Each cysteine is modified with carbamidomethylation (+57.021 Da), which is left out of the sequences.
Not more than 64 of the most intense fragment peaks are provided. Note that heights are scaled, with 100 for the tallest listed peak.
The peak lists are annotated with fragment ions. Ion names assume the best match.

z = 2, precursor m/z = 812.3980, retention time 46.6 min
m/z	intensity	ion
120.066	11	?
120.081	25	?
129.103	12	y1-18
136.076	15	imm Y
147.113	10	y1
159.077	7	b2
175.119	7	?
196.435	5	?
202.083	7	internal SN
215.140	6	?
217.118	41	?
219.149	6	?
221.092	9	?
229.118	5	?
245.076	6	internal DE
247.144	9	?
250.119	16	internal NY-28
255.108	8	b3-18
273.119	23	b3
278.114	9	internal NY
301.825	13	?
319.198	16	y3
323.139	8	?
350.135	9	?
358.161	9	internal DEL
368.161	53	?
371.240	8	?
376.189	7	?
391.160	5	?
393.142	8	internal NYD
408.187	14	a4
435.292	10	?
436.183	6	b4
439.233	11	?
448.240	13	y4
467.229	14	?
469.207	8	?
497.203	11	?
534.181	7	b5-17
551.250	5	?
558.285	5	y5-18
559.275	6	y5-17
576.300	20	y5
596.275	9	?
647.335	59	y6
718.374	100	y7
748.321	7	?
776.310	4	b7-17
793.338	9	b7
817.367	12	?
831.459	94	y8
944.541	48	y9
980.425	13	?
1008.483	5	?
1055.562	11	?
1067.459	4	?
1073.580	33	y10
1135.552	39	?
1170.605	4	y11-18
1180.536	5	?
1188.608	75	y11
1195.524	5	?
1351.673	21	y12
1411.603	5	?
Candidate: ASNYDELLAAQETAK [confident, 99%]
Modified residues: none
Elemental formula: C69H110N18O27
Calculated mass: 1622.7788 Da
Error: +1.6 ppm
Intensity explained: 62%
Protein: Probable endonuclease LCL3 (SMACR_05033, A0A8S9A2R0)
Precursor neutral mass: 1622.781 Da
Order not shown by the fragments: A1-S2, T13-A14

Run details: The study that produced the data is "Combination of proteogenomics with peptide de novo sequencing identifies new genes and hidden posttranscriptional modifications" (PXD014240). The biological material was derived from Sordaria macrospora. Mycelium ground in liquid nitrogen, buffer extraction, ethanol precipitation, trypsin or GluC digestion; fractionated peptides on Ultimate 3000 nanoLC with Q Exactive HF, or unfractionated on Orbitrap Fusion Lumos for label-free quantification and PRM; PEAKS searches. Experimental condition: strain: R19027 (wild type); genotype: wild type; genome: PRJNA391581; material: mycelium; time: 7 days; medium: BMM liquid medium; method: trypsin digestion, pH 8. Peptides were generated by digestion with trypsin.